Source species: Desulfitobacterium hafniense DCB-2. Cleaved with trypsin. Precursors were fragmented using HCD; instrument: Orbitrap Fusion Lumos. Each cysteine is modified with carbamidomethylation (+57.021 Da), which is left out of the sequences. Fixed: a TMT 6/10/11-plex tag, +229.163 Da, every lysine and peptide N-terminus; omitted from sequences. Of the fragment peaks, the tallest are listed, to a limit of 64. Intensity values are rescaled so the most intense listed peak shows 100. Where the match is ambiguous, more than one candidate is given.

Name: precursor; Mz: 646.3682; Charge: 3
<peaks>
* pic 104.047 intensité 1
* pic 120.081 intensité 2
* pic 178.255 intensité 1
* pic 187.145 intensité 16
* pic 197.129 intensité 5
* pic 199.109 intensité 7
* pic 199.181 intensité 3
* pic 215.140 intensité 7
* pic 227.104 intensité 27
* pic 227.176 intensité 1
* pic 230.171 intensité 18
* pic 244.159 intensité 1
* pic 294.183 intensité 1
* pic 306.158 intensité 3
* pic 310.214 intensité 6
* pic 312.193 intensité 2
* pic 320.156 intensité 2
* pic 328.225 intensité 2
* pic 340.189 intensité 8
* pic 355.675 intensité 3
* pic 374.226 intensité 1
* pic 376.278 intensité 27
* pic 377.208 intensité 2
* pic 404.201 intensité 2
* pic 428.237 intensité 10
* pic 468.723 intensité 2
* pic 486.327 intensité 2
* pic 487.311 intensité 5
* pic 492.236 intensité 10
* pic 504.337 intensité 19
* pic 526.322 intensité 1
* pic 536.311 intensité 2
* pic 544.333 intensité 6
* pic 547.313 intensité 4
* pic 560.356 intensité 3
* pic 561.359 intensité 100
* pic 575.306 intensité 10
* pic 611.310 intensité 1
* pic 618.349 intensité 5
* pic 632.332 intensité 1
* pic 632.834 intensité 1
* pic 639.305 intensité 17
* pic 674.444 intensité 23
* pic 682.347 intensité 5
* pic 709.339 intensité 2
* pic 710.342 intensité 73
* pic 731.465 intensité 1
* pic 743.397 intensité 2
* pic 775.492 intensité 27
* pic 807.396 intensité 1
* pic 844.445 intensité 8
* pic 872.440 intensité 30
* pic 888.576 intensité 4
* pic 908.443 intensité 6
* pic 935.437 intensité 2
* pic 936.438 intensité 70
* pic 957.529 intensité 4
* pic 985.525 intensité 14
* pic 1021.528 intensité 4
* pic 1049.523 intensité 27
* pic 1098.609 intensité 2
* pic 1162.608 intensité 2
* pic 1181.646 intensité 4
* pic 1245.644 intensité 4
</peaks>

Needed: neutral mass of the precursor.
Subtract 1.00728 from the m/z and multiply the result by 3: 1936.083 Da.

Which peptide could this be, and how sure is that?
M[+15.9949]DFAPELITIGQK
Conf.: 0.99

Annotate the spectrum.
120.081 -> imm(F), 187.145 -> int(IT-CO), 197.129 -> int(IT-H2O), 199.109 -> int(PE-CO), 199.181 -> int(LI-CO), 215.140 -> int(IT), 227.104 -> int(PE), 227.176 -> int(LI), 230.171 -> whole tag, 244.159 -> y2-NH3^2, 310.214 -> int(LIT-H2O), 328.225 -> int(LIT), 340.189 -> int(PEL), 376.278 -> y1, 377.208 -> b1, 428.237 -> b2-CH4SO, 486.327 -> y2-H2O, 487.311 -> y2-NH3, 492.236 -> b2, 504.337 -> y2, 544.333 -> y3-NH3, 561.359 -> y3, 575.306 -> b3-CH4SO, 611.310 -> a3, 639.305 -> b3, 674.444 -> y4, 682.347 -> a4, 710.342 -> b4, 743.397 -> b5-CH4SO, 775.492 -> y5, 807.396 -> b5, 872.440 -> b6-CH4SO, 888.576 -> y6, 908.443 -> a6, 936.438 -> b6, 985.525 -> b7-CH4SO, 1021.528 -> a7, 1049.523 -> b7, 1098.609 -> b8-CH4SO, 1162.608 -> b8, 1245.644 -> b9-H2O